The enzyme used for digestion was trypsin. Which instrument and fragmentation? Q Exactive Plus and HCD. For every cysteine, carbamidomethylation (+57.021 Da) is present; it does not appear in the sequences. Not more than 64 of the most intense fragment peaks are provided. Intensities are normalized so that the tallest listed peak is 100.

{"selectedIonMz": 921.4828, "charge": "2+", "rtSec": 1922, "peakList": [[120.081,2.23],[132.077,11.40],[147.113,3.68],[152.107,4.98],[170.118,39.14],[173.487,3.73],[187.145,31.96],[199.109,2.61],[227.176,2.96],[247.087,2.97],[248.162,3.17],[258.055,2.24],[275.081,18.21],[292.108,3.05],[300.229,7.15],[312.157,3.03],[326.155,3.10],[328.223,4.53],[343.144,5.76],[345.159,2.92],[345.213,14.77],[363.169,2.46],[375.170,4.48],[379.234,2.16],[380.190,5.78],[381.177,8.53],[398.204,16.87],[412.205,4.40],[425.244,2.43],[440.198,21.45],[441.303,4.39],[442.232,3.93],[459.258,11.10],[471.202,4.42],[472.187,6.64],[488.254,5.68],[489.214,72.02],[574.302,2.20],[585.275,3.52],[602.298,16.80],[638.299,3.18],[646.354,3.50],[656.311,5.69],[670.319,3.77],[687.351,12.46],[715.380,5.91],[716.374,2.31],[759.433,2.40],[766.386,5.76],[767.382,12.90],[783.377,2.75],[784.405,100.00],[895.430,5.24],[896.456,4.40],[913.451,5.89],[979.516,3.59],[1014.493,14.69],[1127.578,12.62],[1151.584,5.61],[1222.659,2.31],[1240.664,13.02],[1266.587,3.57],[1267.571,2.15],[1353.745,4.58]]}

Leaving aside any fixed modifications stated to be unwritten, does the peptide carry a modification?
Yes. Reportable: hydroxyisobutyrylation on K3.

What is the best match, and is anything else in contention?
NCK(hib)ILLTEPPMNPTK
Match probability: 0.90

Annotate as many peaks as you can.
147.113 [y1+], 248.162 [y2+], 345.213 [y3+], 459.258 [y4+], 687.351 [y6+], 784.405 [y7+], 913.451 [y8+], 1014.493 [y9+], 1127.578 [y10+], 1240.664 [y11+], 1353.745 [y12+], 275.081 [b2+], 489.214 [b3+], 602.298 [b4+], 715.380 [b5+], 442.232 [y4-NH3+], 670.319 [y6-NH3+], 766.386 [y7-H2O+], 767.382 [y7-NH3+], 895.430 [y8-H2O+], 1222.659 [y11-H2O+], 258.055 [b2-NH3+], 471.202 [b3-H2O+], 472.187 [b3-NH3+], 585.275 [b4-NH3+], 247.087 [a2+], 574.302 [a4+], 199.109 [internal PT], 227.176 [internal IL], 300.229 [internal K(hib)I-CO], 326.155 [internal PPM], 328.223 [internal K(hib)I], 343.144 [internal PMN], 375.170 [internal CK(hib)], 440.198 [internal PPMN], 488.254 [internal CK(hib)I], 638.299 [internal PPMNPT]